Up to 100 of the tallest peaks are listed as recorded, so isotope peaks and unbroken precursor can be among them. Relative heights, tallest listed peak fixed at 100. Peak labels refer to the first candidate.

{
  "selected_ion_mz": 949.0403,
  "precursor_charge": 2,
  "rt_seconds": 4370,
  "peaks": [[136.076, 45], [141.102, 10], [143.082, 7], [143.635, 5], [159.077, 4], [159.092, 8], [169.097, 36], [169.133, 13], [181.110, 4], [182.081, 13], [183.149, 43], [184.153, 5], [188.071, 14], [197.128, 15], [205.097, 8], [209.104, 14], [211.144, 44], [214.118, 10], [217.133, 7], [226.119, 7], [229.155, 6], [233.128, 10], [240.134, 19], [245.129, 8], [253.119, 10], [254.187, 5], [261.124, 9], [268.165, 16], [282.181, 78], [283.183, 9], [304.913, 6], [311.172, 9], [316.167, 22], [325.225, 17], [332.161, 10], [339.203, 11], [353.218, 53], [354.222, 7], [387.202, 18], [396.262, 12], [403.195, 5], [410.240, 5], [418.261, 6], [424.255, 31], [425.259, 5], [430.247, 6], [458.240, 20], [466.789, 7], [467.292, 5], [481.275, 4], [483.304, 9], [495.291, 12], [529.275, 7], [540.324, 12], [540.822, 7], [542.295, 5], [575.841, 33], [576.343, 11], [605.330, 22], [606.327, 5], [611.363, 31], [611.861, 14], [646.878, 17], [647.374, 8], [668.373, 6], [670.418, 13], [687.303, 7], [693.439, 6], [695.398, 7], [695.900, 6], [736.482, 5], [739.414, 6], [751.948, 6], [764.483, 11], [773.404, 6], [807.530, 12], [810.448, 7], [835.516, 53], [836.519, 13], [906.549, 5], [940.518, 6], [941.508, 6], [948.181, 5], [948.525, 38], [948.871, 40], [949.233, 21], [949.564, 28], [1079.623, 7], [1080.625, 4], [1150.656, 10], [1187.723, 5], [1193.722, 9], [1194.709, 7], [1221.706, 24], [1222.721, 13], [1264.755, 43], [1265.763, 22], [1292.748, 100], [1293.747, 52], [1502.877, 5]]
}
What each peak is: 182.081 y1 +Y | 253.119 y2 +A | 605.330 y6 | 483.304 b5 | 693.439 b7 +PI | 764.483 b8 +A | 835.516 b9 +A | 466.789 b10^2 +P | 1079.623 b11 +F | 540.324 b11^2 | 1150.656 b12 +A | 575.841 b12^2 | 1221.706 b13 +A | 611.363 b13^2 | 1292.748 b14 +A | 646.878 b14^2 | 695.398 b15^2 +P | 1502.877 b16 +L | 751.948 b16^2 | 736.482 a8 | 1193.722 a13 | 1264.755 a14 | 940.518 p-17^2 | 214.118 internal-AAA | 240.134 internal-AAP | 282.181 internal-API | 311.172 internal-AAAP | 316.167 internal-APF | 353.218 internal-LAAP | 387.202 internal-AAPF | 424.255 internal-PLAAA | 458.240 internal-PFAAA | 136.076 imm Y | 283.183 internal-API iso1 | 354.222 internal-LAAP iso1 | 425.259 internal-PLAAA iso1 | 467.292 b10^2 iso1 | 540.822 b11^2 iso1 | 576.343 b12^2 iso1 | 611.861 b13^2 iso1 | 695.900 b15^2 iso1 | 836.519 b9 iso1 | 1080.625 b11 iso1 | 1265.763 a14 iso1 | 1293.747 b14 iso1
Possible peptides:
  ARLAAPIAAPFAAAPLAAAY | very high
PTMs: none
Chemical formula: C90H141N23O22
Cleavages seen: 13 of 19
Neutral mass: 1896.066 Da
Residues the ladder does not order: A1-A5, P6-I7

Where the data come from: The specimen is from Hermetia illucens. Recorded for this sample: material: whole larvae; time: fifth-instar larvae, 24 h after challenge; treatment: untreated control; extract: 8 M urea lysate, ultrafiltration filtrate (peptides). The workflow contained no protease digestion step. For these measurements the instrument was Q Exactive HF-X and fragmentation was done by HCD.